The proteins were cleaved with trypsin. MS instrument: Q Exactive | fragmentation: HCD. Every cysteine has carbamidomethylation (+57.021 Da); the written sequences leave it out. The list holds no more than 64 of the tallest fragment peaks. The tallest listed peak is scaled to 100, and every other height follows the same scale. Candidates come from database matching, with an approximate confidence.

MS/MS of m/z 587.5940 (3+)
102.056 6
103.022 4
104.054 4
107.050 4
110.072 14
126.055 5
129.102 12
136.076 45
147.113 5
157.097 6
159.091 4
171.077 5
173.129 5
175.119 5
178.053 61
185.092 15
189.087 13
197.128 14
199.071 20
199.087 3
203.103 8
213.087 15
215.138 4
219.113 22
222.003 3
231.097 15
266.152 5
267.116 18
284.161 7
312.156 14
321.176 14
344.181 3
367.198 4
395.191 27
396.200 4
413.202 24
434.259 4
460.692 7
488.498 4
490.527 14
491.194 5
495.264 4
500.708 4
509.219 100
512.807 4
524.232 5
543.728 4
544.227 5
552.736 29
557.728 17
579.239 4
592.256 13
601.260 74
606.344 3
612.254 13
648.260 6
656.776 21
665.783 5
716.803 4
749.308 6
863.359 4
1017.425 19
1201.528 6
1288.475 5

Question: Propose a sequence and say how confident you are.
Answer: ESLTEPSPGNHNYCR
Conf.: 0.99

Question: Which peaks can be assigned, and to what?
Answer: a1 at 102.06, immonium H at 110.07, immonium Y at 136.08, int. PS-CO at 157.10, y1 at 175.12, int. PS at 185.09, a2 at 189.09, int. LT-H2O at 197.13, b2-H2O at 199.07, int. TE-CO at 203.10, int. TE-H2O at 213.09, int. LT at 215.14, int. TE at 231.10, b3-H2O at 312.16, int. LTE at 344.18, b4-H2O at 413.20, y7++ at 460.69, y8-NH3++ at 500.71, y8++ at 509.22, y9-H2O++ at 543.73, y9-NH3++ at 544.23, y9++ at 552.74, y10-H2O++ at 592.26, y10++ at 601.26, y4 at 612.25, y11-H2O++ at 656.78, y11++ at 665.78, y5 at 749.31, y6 at 863.36, y8 at 1017.43, y10 at 1201.53

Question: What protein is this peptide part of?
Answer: Phosphoinositide-3-kinase-interacting protein 1 (Pik3ip1, Q7TMJ8), residues 57 to 71.

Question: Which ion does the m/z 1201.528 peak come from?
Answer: It is y10 at m/z 1201.528: the last 10 residues (PSPGNHNYCR), charge 1+.